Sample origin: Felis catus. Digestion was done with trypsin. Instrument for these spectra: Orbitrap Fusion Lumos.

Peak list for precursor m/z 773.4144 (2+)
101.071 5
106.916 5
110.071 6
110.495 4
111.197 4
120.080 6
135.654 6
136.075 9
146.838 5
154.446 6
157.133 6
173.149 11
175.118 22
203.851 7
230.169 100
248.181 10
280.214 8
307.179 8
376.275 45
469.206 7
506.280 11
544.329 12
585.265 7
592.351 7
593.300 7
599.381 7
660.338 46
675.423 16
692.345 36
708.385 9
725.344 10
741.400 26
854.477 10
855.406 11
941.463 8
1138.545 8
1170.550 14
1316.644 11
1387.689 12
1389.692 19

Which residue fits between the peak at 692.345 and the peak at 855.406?
The difference is 163.061, which corresponds to tyrosine (Y), residue mass 163.063.

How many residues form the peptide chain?
9 amino acid residues.

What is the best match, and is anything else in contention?
#1 (+229.16)-FEADYVTDK(+229.16) - 98%

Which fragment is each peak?
y1 (376.275) | y3 (592.351) | y5 (854.477) | b2 (506.280) | b4 (692.345) | b5 (855.406) | b8 (1170.550) | Imm-F (120.080) | Imm-Y (136.075) | tag ion (230.169)

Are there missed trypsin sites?
Count: 0.